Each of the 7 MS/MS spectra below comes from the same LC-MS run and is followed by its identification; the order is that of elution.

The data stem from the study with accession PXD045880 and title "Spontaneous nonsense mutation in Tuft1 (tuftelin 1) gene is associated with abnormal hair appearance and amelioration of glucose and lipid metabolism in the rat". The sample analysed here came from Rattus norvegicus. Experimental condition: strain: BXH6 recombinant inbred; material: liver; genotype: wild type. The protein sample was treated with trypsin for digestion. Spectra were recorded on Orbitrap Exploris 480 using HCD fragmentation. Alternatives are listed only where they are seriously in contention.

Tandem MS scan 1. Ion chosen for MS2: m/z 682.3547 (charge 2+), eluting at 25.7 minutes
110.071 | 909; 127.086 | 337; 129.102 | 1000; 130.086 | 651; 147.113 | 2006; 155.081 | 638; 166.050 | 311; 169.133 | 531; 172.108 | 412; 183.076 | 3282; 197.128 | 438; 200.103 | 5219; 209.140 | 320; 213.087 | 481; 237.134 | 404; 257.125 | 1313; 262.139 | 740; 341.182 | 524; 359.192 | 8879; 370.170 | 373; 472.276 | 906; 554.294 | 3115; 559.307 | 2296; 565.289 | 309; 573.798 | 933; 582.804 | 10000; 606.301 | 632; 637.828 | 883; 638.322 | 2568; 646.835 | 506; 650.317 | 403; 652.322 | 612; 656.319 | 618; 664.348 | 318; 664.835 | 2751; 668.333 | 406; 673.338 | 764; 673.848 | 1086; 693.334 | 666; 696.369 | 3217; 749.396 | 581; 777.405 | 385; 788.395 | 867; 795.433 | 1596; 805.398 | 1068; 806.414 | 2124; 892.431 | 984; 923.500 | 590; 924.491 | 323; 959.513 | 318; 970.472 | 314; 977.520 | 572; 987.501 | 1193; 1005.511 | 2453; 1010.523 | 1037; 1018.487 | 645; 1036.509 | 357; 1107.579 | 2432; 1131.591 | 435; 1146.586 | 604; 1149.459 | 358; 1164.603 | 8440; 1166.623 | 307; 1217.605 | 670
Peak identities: immonium H (110.07), int. GP-CO (127.09), y1-H2O (129.10), y1-NH3 (130.09), y1 (147.11), int. GP (155.08), a2 (172.11), b2-NH3 (183.08), b2 (200.10), int. VH-CO (209.14), int. PD (213.09), int. VH (237.13), b3 (257.13), y2 (262.14), y3-H2O (341.18), y3 (359.19), int. QGPS (370.17), y4 (472.28), y10²⁺ (554.29), y5 (559.31), y11-H2O²⁺ (573.80), y11²⁺ (582.80), y12-H2O²⁺ (637.83), y12-NH3²⁺ (638.32), y12²⁺ (646.84), b7-H2O (650.32), b7 (668.33), prec-H2O²⁺ (673.34), prec-NH3²⁺ (673.85), y6 (696.37), a8 (777.41), y7 (795.43), b8 (805.40), b9 (892.43), y8 (923.50), a10 (977.52), b10-H2O (987.50), b10 (1005.51), y9 (1010.52), y10 (1107.58), y11-H2O (1146.59), y11 (1164.60), b12 (1217.61)
Top hit: AQGPSQVHSLPDK 99%
Molecular formula: C58H94N18O20; Matched intensity: 85%

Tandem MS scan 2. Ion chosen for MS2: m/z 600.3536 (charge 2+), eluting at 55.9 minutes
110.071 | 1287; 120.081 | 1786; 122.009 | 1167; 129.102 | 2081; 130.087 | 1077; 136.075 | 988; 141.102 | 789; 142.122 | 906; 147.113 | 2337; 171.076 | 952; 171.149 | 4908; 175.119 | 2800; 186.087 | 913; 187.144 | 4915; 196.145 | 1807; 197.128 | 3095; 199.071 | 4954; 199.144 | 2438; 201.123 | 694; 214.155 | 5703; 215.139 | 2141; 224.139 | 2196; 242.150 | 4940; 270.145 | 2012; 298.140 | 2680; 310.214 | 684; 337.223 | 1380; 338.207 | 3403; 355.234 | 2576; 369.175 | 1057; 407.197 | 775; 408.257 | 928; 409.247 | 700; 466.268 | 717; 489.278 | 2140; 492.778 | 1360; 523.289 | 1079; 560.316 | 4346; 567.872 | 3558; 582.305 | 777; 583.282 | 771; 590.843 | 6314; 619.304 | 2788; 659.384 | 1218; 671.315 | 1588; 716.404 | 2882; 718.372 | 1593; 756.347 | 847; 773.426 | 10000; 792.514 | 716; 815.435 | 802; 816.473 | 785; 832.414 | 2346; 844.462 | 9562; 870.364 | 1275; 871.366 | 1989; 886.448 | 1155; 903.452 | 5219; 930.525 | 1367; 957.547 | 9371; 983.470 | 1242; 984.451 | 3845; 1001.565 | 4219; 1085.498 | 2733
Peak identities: y1 (175.12), int. AGG (186.09), a2 (214.16), b2-H2O (224.14), b2 (242.15), b3-H2O (337.22), b3-NH3 (338.21), b3 (355.23), b4-H2O (408.26), b4-NH3 (409.25), b5-NH3 (466.27), y5 (489.28), b6-NH3 (523.29), y6 (560.32), prec-H2O²⁺ (590.84), y7 (659.38), y8 (716.40), y9 (773.43), y10 (844.46), y11 (957.55)
Top hit: QLLAGGVAGAVSR with an M+1 precursor 90%
Molecular formula: C51H91N17O16; Matched intensity: 46%

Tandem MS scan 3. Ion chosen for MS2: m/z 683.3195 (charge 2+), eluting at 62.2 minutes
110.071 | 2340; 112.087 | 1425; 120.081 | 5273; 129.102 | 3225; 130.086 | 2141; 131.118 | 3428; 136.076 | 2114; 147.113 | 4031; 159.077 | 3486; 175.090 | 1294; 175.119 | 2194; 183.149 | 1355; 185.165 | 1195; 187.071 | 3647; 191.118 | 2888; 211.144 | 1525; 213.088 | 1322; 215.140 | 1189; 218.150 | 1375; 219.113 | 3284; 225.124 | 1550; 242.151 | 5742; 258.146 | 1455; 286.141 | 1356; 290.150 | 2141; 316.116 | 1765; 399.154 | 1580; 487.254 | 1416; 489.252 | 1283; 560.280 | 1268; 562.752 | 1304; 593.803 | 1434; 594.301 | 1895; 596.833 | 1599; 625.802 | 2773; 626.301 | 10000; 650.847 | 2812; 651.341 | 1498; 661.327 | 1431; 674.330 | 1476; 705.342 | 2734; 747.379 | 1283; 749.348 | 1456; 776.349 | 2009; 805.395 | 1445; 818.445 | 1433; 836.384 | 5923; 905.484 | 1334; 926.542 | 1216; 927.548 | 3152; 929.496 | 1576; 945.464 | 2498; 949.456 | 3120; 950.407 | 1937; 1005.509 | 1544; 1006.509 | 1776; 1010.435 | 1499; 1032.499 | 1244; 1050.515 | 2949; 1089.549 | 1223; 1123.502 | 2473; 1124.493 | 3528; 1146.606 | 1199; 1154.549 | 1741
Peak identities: y1-H2O (129.10), y1-NH3 (130.09), y1 (147.11), a2 (159.08), b2 (187.07), b3 (316.12), b4-H2O (399.15), y11²⁺ (625.80), y6 (705.34), y7 (836.38), y8 (949.46), y9-H2O (1032.50), y9 (1050.52)
Top hit: DAETLMDENSLK 99%
Molecular formula: C55H92N14O24S; Matched intensity: 27%

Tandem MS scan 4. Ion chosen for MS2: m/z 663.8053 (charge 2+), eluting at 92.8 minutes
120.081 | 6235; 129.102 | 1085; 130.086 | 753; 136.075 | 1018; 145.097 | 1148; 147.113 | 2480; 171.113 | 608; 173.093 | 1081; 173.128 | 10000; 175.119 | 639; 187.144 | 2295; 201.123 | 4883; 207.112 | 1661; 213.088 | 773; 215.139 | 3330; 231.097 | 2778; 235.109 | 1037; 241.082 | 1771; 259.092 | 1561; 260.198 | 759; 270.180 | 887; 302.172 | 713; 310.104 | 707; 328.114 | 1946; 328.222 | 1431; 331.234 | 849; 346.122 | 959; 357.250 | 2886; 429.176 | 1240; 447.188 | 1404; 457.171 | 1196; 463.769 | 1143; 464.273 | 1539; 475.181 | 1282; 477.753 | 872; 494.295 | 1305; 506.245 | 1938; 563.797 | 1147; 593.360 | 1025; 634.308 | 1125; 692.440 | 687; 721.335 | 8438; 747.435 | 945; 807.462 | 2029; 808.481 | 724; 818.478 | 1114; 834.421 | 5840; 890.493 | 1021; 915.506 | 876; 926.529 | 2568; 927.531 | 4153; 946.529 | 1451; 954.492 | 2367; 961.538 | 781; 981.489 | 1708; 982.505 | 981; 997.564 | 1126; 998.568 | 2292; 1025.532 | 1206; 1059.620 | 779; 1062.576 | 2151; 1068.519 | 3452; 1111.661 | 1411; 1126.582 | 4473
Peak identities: immonium F (120.08), y1-H2O (129.10), y1-NH3 (130.09), y1 (147.11), a2 (231.10), b2-H2O (241.08), b2 (259.09), y2 (260.20), b3-H2O (328.11), b3 (346.12), y3 (357.25), b4-H2O (475.18), y4 (506.25), y5 (634.31), y6 (721.34), y7 (834.42), y8 (981.49), y9 (1068.52)
Top hit: EESFLSQC(mmts)PIK 99%
Molecular formula: C57H91N13O19S2; Matched intensity: 38%
Likely co-fragmented peptide: TVTAM(ox)DVVYALK, 2+, precursor 663.86. Ions: b2 (201.12), b3 (302.17), y3 (331.23), y4 (494.30), y7 (807.46), y8 (954.49), y9 (1025.53), y10 (1126.58)

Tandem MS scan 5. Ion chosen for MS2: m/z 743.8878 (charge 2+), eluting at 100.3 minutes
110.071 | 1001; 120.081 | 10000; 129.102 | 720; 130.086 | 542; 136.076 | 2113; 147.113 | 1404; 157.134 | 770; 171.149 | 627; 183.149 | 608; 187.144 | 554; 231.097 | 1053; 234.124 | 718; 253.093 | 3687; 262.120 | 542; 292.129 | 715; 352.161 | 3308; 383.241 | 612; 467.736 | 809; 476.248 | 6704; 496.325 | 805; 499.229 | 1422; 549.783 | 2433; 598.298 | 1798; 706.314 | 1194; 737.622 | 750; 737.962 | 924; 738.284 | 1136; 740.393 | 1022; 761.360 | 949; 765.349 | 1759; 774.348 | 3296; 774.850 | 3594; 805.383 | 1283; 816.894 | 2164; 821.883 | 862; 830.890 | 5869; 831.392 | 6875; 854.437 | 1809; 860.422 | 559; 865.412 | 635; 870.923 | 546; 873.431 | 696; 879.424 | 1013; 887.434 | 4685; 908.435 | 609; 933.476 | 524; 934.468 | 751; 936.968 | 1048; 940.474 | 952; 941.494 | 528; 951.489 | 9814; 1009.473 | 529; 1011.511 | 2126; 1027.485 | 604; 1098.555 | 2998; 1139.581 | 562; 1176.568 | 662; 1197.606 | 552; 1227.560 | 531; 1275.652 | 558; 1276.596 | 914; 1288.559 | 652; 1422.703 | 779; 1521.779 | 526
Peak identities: immonium F (120.08), y1-H2O (129.10), y1-NH3 (130.09), immonium Y (136.08), y1 (147.11), a2 (157.13), b4 (476.25), y6 (740.39), y8 (940.47), y9 (1011.51), y10 (1139.58), b11-NH3 (1176.57)
Top hit: ALYQAEAFIADFK 90%
Molecular formula: C71H103N15O20; Matched intensity: 25%

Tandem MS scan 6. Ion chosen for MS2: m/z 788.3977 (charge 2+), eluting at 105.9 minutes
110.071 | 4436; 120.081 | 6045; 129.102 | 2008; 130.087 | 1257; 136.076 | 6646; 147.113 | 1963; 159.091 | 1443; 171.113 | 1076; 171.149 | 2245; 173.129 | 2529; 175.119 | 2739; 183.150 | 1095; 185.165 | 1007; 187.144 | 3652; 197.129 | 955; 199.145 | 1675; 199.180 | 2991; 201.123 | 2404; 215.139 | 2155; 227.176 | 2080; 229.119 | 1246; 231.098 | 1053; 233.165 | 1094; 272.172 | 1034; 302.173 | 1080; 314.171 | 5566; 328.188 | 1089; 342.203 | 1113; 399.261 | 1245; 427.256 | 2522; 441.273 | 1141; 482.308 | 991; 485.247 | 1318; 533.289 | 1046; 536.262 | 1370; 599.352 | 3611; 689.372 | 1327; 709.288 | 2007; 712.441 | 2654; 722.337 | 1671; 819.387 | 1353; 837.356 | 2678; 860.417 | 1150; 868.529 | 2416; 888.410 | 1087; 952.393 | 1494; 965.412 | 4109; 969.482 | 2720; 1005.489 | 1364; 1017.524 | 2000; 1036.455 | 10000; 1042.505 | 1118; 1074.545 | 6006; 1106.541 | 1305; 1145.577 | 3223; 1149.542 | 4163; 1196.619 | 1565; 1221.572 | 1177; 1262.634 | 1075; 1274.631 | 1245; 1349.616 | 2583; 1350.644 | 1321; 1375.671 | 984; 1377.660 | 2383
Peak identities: a2 (171.15), y1 (175.12), b2 (199.15), b3 (314.17), int. VDL (328.19), int. DLL (342.20), a4 (399.26), b4 (427.26), int. VDLL (441.27), y4 (536.26), y6 (722.34), y7 (837.36), y8 (965.41), y9 (1036.46), y10 (1149.54), y11 (1262.63), y12 (1377.66)
Top hit: VVDLLAQDADIVC(mmts)R 99%
Molecular formula: C66H114N18O22S2; Matched intensity: 33%

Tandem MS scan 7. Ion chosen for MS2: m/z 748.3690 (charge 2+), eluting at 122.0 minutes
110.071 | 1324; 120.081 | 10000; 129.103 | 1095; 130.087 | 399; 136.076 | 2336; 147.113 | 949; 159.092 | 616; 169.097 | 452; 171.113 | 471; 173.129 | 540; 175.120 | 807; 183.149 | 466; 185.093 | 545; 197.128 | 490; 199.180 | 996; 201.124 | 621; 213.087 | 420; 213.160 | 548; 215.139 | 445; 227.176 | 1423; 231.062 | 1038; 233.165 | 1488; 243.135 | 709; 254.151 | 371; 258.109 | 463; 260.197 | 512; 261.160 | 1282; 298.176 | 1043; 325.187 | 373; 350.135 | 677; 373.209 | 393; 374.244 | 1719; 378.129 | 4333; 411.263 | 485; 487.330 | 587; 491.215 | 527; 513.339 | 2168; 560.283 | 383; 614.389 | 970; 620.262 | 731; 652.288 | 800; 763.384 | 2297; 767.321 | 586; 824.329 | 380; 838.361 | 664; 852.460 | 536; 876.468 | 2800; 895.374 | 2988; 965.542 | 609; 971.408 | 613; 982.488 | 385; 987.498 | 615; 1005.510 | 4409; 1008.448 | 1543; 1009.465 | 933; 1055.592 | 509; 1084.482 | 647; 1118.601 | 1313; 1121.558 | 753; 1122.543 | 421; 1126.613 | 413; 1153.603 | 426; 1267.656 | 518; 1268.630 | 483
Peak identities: immonium F (120.08), y1-H2O (129.10), y1-NH3 (130.09), y1 (147.11), int. VI (213.16), int. IE-CO (215.14), b2 (231.06), int. FI-CO (233.17), int. IE (243.14), int. PGV (254.15), y2 (260.20), int. FI (261.16), a3 (350.14), b3 (378.13), b4 (491.22), y5 (513.34), y6 (614.39), b5 (620.26), y7 (763.38), y8 (876.47), y9-H2O (987.50), y9 (1005.51), y10 (1118.60)
Top hit: DDFIELC(mmts)TPGVIK 99%
Molecular formula: C66H106N14O21S2; Matched intensity: 56%